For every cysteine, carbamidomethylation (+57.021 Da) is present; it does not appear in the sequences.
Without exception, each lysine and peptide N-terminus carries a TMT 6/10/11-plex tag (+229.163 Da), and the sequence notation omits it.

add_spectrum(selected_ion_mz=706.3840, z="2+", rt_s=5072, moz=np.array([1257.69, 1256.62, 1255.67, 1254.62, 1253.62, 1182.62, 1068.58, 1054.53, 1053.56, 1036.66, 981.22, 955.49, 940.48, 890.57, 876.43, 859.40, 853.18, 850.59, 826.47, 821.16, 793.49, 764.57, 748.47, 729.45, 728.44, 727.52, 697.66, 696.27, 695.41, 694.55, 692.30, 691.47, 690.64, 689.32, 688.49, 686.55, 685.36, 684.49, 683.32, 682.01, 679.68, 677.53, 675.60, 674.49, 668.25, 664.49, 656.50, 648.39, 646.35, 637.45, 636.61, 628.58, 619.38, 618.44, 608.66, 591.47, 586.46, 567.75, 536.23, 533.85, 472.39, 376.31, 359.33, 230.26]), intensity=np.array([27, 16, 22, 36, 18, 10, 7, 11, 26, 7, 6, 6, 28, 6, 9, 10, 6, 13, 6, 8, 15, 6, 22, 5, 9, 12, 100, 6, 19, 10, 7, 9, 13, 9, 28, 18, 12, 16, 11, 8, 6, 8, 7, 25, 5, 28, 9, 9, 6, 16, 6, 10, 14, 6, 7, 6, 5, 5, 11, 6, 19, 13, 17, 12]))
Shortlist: {"ELFEQCK": "99%"}
Theoretical neutral mass: 1410.7583 Da | Error: -3.4 ppm | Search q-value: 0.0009 | Organism: Homo sapiens | Observed mass: 1410.753 Da
Assignments:
* 697.66 = p-H2O++
* 940.48 = y5
* 664.49 = y3
* 1053.56 = y6
* 748.47 = b4
* 472.39 = b2
* 359.33 = b1 or y1-NH3
* 793.49 = y4
* 619.38 = b3
* 376.31 = y1
* 536.23 = y2
* 1054.53 = y6 13C
* 859.40 = b5-NH3
* 876.43 = b5
* 646.35 = y3-H2O
* 591.47 = a3

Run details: Taxonomy: Homo sapiens. Protein cleavage by trypsin. Run on Orbitrap Fusion Lumos, fragmented with CID. Fragment masses are of low resolution, good to about 0.5 m/z.